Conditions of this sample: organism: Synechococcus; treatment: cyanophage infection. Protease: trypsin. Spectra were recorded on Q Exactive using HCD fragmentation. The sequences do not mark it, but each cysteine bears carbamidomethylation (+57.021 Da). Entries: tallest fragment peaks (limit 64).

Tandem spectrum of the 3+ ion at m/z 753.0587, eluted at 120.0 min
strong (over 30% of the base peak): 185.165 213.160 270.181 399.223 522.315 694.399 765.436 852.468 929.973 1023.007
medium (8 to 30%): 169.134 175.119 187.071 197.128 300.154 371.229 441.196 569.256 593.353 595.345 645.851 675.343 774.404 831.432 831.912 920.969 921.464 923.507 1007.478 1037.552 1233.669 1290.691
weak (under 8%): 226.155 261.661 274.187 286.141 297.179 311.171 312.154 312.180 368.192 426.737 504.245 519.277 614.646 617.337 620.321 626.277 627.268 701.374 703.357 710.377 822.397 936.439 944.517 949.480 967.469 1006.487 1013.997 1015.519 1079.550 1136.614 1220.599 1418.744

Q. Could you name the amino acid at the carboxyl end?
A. Arginine [R].

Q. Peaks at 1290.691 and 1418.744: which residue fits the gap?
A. With a residue mass of 128.059, glutamine (Q) matches the gap of 128.053.

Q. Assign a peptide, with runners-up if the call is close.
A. VLGEPVDEQGPVNASATAPIHR [99%]

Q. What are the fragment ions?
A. internal-PV-CO 169.134, y1 175.119, a2 185.165, internal-GE 187.071, internal-PV 197.128, b2 213.160, y4(2+) 261.661, b3 270.181, y5(2+) 297.179, internal-LGE 300.154, internal-PVN 311.171, internal-PVD 312.154, y2 312.180, internal-GPVN 368.192, a4 371.229, b4 399.223, y8(2+) 426.737, internal-EPVD 441.196, y10(2+) 519.277, y4 522.315, internal-PVDEQ 569.256, y5 593.353, b6 595.345, y12(2+) 617.337, internal-PVDEQG 626.277, y13(2+) 645.851, y6 694.399, b7 710.377, y7 765.436, y15(2+) 774.404, y16(2+) 831.912, y8 852.468, y18-H2O(2+) 920.969, y18-NH3(2+) 921.464, y9 923.507, y18(2+) 929.973, b9 967.469, b10-H2O 1006.487, y20-H2O(2+) 1013.997, y20(2+) 1023.007, y10 1037.552, y21(2+) 1079.550, y11 1136.614, y12 1233.669, y13 1290.691, y14 1418.744

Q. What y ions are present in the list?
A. y1, y2, y4, y5, y6, y7, y8, y9, y10, y11, y12, y13, y14, y15, y16, y18, y20 and y21.

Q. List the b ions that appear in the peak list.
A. b2, b3, b4, b6, b7 and b9.

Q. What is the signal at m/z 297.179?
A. m/z 297.179 is labelled y5(2+), which refers to the last 5 residues (APIHR), charge 2+.

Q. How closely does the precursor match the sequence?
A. Computed m/z 753.0572, giving +2.0 ppm error.